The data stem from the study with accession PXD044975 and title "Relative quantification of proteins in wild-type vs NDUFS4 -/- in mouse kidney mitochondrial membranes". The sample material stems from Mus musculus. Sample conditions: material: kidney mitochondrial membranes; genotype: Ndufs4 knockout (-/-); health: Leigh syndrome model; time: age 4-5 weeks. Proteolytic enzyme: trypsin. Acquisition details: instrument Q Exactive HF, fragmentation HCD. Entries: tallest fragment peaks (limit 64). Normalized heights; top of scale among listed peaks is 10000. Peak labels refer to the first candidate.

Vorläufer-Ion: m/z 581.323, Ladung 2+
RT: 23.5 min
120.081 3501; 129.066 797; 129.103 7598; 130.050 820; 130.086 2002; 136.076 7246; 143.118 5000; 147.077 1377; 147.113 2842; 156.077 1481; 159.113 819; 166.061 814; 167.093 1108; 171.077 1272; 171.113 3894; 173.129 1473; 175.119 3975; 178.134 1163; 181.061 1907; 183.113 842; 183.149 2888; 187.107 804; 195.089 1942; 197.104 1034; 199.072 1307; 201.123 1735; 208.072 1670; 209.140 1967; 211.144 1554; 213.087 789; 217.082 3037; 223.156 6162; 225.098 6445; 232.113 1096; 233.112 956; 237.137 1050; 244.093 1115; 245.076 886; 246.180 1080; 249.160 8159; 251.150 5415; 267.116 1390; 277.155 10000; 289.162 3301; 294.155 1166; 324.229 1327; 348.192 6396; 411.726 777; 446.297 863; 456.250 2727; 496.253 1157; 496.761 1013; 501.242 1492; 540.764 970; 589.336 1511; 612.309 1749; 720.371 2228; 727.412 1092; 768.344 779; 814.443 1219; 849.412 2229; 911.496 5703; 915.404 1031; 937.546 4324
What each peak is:
m/z 175.119: y1
m/z 289.162: y2
m/z 501.242: y4
m/z 727.412: y6
m/z 937.546: y8
m/z 225.098: b2
m/z 197.104: a2
m/z 294.155: a3
Putative peptide: SHPLLIPDNR
Probability correct: 0.75
Other candidates: none of these (0.25)
Measured neutral mass: 1160.631 Da